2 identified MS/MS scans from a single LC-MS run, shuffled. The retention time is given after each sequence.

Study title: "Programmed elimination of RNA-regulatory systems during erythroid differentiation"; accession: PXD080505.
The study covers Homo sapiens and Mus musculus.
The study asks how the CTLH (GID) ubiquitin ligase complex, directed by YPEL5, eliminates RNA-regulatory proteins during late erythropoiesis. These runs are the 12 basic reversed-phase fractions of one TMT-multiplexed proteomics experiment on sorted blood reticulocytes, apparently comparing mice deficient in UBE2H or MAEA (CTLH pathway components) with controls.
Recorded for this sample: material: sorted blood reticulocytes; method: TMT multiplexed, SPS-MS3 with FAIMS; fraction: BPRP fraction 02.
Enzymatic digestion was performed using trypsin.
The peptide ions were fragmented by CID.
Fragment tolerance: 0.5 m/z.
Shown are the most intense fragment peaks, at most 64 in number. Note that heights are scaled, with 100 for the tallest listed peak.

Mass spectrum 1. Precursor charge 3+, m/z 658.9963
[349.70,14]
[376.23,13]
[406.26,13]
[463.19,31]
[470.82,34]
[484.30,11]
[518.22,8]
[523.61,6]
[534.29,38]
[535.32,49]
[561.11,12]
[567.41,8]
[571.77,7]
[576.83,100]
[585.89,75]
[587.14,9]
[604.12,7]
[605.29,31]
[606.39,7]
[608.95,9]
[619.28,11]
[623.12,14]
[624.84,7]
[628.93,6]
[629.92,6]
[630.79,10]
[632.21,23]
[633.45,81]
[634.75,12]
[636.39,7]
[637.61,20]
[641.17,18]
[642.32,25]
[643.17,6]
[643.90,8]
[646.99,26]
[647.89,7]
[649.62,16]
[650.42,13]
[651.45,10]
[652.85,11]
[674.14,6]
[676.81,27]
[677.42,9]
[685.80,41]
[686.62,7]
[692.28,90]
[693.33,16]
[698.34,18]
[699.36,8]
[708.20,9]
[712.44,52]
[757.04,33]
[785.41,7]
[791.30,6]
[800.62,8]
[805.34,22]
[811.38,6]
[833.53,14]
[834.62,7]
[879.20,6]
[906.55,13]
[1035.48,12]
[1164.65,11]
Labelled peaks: {"b4^2": 349.70, "y3": 376.23, "b5^2": 406.26, "y4": 463.19, "b6^2": 470.82, "y10^2": 518.22, "y5": 534.29, "b7^2": 535.32, "b8-H2O^2": 576.83, "b8^2": 585.89, "y6": 605.29, "y6 13C": 606.39, "b9-H2O^2": 633.45, "b9^2": 642.32, "b10-H2O^2": 676.81, "b10^2": 685.80, "y7": 692.28, "y7 13C": 693.33, "b4": 698.34, "b4 13C": 699.36, "y13^2": 708.20, "b11-H2O^2": 712.44, "b12^2": 757.04, "b13^2": 800.62, "y8": 805.34, "b5": 811.38, "y9": 906.55, "y10": 1035.48, "y11": 1164.65}
Peptide: [TMT6plex]-MAEHLEETLSAASSNR, 99%
Retention time: 40.7 min

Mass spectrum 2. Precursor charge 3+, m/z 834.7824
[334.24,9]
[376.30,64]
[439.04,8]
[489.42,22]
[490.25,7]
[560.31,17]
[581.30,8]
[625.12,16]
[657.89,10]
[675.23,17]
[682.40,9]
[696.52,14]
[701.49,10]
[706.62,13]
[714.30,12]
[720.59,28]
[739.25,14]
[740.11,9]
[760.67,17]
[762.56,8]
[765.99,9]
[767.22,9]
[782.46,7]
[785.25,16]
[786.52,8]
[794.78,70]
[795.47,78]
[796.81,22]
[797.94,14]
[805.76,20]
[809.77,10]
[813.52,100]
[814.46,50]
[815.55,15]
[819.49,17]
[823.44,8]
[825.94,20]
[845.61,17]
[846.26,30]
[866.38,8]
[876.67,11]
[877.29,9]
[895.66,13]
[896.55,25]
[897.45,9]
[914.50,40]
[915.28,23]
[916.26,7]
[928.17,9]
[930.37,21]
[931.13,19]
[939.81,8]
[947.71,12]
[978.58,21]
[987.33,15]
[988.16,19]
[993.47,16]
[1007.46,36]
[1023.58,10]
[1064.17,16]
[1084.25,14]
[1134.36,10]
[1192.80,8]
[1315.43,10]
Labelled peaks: {"y1": 376.30, "y6^2": 439.04, "y2": 489.42, "y2 13C": 490.25, "y3": 560.31, "y5": 762.56, "y13^2": 794.78, "b8": 813.52, "b8 13C": 814.46, "y14^2": 845.61, "b9-H2O": 896.55, "b9-H2O 13C": 897.45, "b9 or b18^2": 914.50, "y17^2": 987.33, "b20^2": 1007.46, "b21^2": 1064.17}
Peptide: ESSLILAVTPANMDLANSDALK[TMT6plex], 99%
Retention time: 81.5 min